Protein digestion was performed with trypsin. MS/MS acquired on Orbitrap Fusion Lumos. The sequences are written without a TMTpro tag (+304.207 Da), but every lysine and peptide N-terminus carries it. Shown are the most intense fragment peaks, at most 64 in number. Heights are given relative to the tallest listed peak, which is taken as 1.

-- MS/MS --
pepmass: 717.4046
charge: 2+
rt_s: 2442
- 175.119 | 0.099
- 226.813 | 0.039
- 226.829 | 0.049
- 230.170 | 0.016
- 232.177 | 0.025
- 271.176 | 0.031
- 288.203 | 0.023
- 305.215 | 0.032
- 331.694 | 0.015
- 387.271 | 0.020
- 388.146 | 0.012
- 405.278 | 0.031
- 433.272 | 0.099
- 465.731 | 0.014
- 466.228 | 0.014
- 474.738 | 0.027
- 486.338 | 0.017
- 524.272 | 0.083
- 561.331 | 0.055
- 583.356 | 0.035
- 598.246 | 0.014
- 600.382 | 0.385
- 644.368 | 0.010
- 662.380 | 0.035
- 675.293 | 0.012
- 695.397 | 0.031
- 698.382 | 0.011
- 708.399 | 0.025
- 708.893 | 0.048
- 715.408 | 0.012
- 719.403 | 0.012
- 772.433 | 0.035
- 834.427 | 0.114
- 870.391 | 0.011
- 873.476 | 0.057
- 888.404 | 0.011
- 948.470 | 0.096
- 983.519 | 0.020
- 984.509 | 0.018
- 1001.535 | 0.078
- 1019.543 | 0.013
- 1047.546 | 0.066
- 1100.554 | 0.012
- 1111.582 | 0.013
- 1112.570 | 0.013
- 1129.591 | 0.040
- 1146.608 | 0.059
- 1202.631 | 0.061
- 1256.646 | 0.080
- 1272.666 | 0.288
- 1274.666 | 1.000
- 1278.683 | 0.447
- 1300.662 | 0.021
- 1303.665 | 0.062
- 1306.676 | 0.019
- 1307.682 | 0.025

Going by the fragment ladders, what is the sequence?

With a charge of 2+, the precursor at m/z 717.4046 amounts to 1432.795 Da as a neutral molecule.

y series, C-terminal end first, starting from the mass of water plus a proton (19.018):
y1 175.119: +156.101 = R
y2 288.203: +113.084 = L/I
y3 387.271: +99.068 = V
y4 486.338: +99.067 = V
y5 600.382: +114.044 = N
y6 715.408: +115.026 = D
y7 772.433: +57.025 = G
y8 873.476: +101.043 = T
y9 1001.535: +128.059 = Q
Spacing between the final y ion and MH+: 432.27 = Q with the terminal +304.21

b ladder (N-terminus first), start = proton (1.007):
b1 433.272: +432.265 = Q with the terminal +304.21
b2 561.331: +128.059 = Q
b3 662.380: +101.049 = T
b4 719.403: +57.023 = G
b5 834.427: +115.024 = D
b6 948.470: +114.043 = N
b7 1047.546: +99.076 = V
b8 1146.608: +99.062 = V
Remainder from the last b ion to MH+ minus water: 269.18 = tentatively L/I + R, order unknown

The matching sequence is QQTGDNVVIR, which has a calculated mass of 1432.796 Da. The mass differences alone cannot distinguish L from I.

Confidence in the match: very high, 99%
Fragment matches:
600.382 y5
834.427 b5
433.272 b1
175.119 y1
948.470 b6
1001.535 y9
1047.546 b7
1146.608 b8
873.476 y8
561.331 b2
708.893 prec-17^2
772.433 y7
583.356 y5-17
662.380 b3
305.215 tag ion
405.278 a1
271.176 y2-17
708.399 prec-18^2
288.203 y2
983.519 y9-18
387.271 y3
984.509 y9-17
486.338 y4
1019.543 a7
388.146 internal-TGDN
715.408 y6
719.403 b4
698.382 y6-17
644.368 b3-18